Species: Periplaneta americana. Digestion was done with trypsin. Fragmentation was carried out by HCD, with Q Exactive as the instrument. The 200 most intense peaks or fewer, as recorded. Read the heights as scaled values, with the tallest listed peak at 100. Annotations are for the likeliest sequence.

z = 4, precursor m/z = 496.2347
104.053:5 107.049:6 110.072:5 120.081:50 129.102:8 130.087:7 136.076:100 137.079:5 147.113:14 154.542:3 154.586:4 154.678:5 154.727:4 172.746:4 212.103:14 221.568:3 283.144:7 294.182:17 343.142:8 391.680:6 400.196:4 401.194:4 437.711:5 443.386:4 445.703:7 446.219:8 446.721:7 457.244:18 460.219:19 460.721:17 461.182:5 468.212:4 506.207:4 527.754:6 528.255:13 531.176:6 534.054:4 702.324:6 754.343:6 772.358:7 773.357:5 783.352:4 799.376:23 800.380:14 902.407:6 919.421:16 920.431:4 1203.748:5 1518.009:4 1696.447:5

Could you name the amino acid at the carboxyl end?
Lysine (K).

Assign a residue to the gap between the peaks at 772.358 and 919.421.
With a residue mass of 147.068, phenylalanine (F) matches the gap of 147.063.

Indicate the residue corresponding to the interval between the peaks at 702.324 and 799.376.
Gap 97.052: proline (P), residue mass 97.053.

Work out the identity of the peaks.
y1 at 147.113, y2 at 294.182, y3 at 457.244, y5 at 702.324, y6 at 799.376, y6^2 at 400.196, b6 at 772.358, b7 at 919.421, b7^2 at 460.219, y1-H2O at 129.102, y1-NH3 at 130.087, y6-NH3^2 at 391.680, b6-H2O at 754.343, b7-NH3 at 902.407, int PN at 212.103, int PNM at 343.142, int PNMY at 506.207, Imm-M at 104.053, Imm-H at 110.072, Imm-F at 120.081, Imm-Y at 136.076, Imm-Y isotope at 137.079, b7^2 isotope at 460.721, b6 isotope at 773.357, y6 isotope at 800.380, b7 isotope at 920.431

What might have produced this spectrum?
KIHDYDFYTPNMYFK
Certainty: 0.99
Lower-ranked matches: none found